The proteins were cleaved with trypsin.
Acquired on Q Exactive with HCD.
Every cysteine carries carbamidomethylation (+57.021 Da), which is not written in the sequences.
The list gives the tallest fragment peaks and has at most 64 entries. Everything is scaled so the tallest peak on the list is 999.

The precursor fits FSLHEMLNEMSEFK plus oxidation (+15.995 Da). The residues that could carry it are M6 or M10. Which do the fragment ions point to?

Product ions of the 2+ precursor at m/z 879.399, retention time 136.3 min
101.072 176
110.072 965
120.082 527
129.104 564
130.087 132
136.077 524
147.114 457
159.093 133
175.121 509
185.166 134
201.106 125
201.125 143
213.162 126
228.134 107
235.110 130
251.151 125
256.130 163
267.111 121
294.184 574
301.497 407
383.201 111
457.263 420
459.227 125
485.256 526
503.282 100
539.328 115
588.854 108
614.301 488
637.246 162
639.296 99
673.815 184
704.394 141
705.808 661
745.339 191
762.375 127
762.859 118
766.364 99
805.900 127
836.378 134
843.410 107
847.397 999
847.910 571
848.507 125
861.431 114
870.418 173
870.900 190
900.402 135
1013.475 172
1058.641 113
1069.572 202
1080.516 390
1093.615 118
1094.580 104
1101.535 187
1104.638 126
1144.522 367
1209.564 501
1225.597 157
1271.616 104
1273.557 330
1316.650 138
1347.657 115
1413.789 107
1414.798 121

M10 accounts for b6 at 745.339, y8 at 1013.475 and b9 at 1101.535, which M6 cannot do. Position of the modification: M10. Written out: FSLHEMLNEM(+15.99)SEFK.

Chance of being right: 0.99
Annotation: 110.072: imm. H; 120.082: imm. F; 129.104: y1-H2O; 130.087: y1-NH3; 147.114: y1; 235.110: b2; 294.184: y2; 457.263: a4; 485.256: b4; 614.301: b5; 639.296: y5-H2O; 673.815: y11-CH4SO 2+; 705.808: y11 2+; 745.339: b6; 870.418: prec-H2O 2+; 870.900: prec-NH3 2+; 900.402: y7; 1013.475: y8; 1080.516: y9-CH4SO; 1101.535: b9; 1144.522: y9; 1209.564: y10-CH4SO; 1273.557: y10